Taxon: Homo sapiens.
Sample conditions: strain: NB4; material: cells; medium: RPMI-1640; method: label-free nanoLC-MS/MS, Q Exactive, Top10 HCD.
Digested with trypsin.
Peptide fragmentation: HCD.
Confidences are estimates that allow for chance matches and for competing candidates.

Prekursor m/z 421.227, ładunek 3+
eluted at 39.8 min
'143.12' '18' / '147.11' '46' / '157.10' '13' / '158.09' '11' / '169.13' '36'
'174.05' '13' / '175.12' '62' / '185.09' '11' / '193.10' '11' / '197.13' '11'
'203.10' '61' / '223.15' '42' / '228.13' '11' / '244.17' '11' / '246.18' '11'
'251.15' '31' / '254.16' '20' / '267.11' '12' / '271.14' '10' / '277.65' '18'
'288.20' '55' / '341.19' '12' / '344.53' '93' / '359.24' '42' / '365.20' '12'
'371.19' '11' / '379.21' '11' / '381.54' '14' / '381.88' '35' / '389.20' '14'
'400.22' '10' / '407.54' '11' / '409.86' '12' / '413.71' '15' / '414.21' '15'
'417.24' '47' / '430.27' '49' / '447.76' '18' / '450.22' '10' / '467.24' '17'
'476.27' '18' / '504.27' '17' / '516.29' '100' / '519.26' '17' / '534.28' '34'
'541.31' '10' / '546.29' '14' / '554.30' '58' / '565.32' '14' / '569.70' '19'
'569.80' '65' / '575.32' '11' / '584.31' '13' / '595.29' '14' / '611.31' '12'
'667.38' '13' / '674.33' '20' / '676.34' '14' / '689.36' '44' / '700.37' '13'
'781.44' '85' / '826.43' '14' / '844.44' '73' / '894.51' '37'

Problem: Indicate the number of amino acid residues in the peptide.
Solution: It contains 10 residues.

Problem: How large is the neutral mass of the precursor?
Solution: Evaluating 3 × (m/z − 1.00728) gives 1260.659 Da.

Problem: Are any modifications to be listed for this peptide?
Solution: Yes, it has deamidation on Q8.

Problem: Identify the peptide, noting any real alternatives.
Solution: {"TEHINIHQ[+0.9840]LR": "near certain"}

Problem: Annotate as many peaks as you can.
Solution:
158.09  y1-NH3
175.12  y1
203.10  a2
277.65  y4^2
288.20  y2
344.53  y8^3
365.20  int HIN
400.22  y3-NH3
414.21  b7-H2O^2
417.24  y3
447.76  y7^2
516.29  y8^2
554.30  y4
667.38  y5
781.44  y6
894.51  y7